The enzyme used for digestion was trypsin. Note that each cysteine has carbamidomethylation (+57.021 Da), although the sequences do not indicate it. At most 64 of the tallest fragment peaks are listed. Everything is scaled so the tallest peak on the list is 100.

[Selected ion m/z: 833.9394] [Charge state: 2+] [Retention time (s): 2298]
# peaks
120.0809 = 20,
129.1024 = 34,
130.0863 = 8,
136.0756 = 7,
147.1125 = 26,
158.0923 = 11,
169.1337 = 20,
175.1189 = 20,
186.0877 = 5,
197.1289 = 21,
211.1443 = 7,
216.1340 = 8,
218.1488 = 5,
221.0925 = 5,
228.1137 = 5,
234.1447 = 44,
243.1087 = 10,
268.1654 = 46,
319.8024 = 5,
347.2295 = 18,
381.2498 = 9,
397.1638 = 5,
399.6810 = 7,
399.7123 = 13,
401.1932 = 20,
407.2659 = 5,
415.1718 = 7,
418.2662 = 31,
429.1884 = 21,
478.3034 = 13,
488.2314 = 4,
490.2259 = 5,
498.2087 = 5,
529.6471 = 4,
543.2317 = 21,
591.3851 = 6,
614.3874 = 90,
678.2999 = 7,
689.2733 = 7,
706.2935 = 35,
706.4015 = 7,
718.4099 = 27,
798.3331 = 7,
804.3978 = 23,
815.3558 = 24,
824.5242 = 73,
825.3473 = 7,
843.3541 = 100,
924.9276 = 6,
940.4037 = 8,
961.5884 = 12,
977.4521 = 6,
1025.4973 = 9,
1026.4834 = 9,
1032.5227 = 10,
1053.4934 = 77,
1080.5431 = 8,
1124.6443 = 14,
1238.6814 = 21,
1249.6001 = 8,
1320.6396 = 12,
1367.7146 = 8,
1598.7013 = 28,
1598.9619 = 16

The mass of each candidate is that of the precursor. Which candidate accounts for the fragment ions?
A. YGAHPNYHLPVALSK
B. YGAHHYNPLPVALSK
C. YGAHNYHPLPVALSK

Choice C, YGAHNYHPLPVALSK. How many b and y ions match? 12 for A, 14 for B and 18 for C.

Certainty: 0.99
Marked peaks: 147.1125 (y1), 234.1447 (y2), 347.2295 (y3), 418.2662 (y4), 614.3874 (y6), 824.5242 (y8), 961.5884 (y9), 1124.6443 (y10), 1238.6814 (y11), 221.0925 (b2), 429.1884 (b4), 543.2317 (b5), 706.2935 (b6), 843.3541 (b7), 940.4037 (b8), 1053.4934 (b9), 1249.6001 (b11), 1320.6396 (b12), 129.1024 (y1-H2O), 130.0863 (y1-NH3), 216.1340 (y2-H2O), 689.2733 (b6-NH3), 825.3473 (b7-H2O), 401.1932 (a4), 678.2999 (a6), 815.3558 (a7), 1025.4973 (a9), 169.1337 (PV-CO internal), 197.1289 (PV internal), 211.1443 (PL internal), 268.1654 (PVA internal), 381.2498 (LPVA internal), 407.2659 (PLPV internal), 415.1718 (HNY internal), 478.3034 (PLPVA internal), 591.3851 (PLPVAL internal), 136.0756 (immonium Y)